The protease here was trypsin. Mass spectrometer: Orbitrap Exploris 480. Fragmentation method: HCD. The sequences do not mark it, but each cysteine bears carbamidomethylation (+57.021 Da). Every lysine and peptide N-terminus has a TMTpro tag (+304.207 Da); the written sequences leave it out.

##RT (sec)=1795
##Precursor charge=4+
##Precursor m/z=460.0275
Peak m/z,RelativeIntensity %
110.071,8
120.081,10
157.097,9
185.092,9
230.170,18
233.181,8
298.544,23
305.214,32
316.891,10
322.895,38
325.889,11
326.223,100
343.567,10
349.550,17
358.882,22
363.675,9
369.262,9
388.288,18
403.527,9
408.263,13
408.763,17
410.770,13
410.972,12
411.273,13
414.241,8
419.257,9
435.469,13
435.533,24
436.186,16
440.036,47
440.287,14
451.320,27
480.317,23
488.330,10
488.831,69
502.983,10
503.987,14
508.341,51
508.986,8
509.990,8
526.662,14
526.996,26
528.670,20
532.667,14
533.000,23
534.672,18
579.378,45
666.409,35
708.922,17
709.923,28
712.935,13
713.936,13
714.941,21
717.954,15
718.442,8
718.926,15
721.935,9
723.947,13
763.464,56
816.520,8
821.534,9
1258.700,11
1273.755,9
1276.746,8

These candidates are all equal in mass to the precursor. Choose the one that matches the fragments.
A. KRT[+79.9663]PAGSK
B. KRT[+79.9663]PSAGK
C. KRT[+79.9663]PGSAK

It's B: KRT[+79.9663]PSAGK. Per candidate, the matched b and y ions number 6 for A, 8 for B and 6 for C.

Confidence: 0.99
Peak identities:
- y1, 451.320
- y2, 508.341
- y3, 579.378
- y4, 666.409
- y5, 763.464
- b1(2+), 369.262
- b2(3+), 298.544
- b3(3+), 358.882
- b3-H3PO4(2+), 488.831
- precursor-H3PO4(4+), 435.533
- whole tag, 305.214